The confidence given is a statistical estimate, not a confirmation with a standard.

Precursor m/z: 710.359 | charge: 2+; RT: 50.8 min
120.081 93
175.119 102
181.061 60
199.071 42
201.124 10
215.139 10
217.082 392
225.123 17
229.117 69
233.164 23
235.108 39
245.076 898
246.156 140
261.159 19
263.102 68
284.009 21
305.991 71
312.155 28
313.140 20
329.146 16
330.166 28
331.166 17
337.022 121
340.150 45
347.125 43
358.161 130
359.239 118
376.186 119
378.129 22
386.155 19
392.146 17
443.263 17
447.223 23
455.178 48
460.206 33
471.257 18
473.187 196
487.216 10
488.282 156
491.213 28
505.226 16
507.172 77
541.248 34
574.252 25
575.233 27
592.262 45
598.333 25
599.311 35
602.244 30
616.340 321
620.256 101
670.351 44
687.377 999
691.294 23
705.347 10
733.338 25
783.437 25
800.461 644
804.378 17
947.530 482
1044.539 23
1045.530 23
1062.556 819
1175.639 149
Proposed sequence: DEIDFLAQELAR
Conf.: 0.99
Other candidates: none found
Mods: none
Chemical formula: C62H98N16O22
Share of listed intensity explained: 89%
Backbone bonds with an ion: 10 of 11
Neutral mass: 1418.703 Da
Annotated peaks: 175.119 y1, 246.156 y2, 359.239 y3, 488.282 y4, 616.340 y5, 687.377 y6, 800.461 y7, 947.530 y8, 1062.556 y9, 1175.639 y10, 245.076 b2, 358.161 b3, 473.187 b4, 620.256 b5, 733.338 b6, 804.378 b7, 471.257 y4-NH3, 598.333 y5-H2O, 599.311 y5-NH3, 670.351 y6-NH3, 783.437 y7-NH3, 1044.539 y9-H2O, 1045.530 y9-NH3, 340.150 b3-H2O, 455.178 b4-H2O, 602.244 b5-H2O, 217.082 a2, 330.166 a3, 592.262 a5, 705.347 a6, 201.124 int. ID-CO, 229.117 int. ID, 233.164 int. FL-CO, 235.108 int. DF-CO, 261.159 int. FL, 263.102 int. DF, 329.146 int. AQE, 376.186 int. IDF, 447.223 int. DFLA, 505.226 int. EIDF, 120.081 imm F

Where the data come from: Species of origin: Homo sapiens. The peptide ions were fragmented by HCD.